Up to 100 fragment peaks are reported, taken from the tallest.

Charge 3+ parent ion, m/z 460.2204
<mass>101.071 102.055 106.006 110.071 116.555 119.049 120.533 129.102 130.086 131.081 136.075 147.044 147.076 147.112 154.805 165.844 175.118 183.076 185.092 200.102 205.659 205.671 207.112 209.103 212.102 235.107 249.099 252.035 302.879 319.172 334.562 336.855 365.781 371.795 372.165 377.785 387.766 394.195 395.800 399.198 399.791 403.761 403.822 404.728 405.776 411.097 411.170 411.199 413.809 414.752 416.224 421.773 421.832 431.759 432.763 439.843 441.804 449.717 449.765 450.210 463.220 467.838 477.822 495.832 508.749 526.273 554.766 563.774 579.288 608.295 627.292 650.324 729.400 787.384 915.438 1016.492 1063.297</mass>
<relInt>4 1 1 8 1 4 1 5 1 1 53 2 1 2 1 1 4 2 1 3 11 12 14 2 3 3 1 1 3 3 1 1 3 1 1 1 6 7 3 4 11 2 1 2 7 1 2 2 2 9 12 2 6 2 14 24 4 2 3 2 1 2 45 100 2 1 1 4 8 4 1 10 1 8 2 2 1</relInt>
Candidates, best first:
1. YAQTQHAYPGSR (prob. 0.99)
Modifications: none | Theoretical neutral mass: 1377.6426 Da | Precursor mass error: -2.3 ppm | Precursor neutral mass: 1377.639 Da
Annotated peaks:
  136.075 imm Y
  207.112 a2
  416.224 y4
  650.324 y6
  579.288 y5
  110.071 imm H
  787.384 y7
  394.195 y7++
  101.071 imm Q
  608.295 y11++
  175.118 y1
  399.198 y4-NH3
  563.774 y10-H2O++
  235.107 b2
  200.102 y4-NH3++
  319.172 y3
  915.438 y8
  1016.492 y9
  508.749 y9++
  372.165 HAY internal

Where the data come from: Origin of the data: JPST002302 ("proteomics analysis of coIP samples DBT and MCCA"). The sample was taken from Mus musculus. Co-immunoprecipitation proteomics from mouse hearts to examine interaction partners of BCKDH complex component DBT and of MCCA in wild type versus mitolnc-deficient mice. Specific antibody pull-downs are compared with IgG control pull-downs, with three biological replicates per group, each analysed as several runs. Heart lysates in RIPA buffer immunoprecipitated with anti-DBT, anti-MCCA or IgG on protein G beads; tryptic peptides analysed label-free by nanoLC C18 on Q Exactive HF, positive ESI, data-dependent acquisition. Conditions of this sample: genotype: wild type; treatment: IgG control pull-down. The peptides come from proteins digested with trypsin. Ion dissociation was performed by HCD.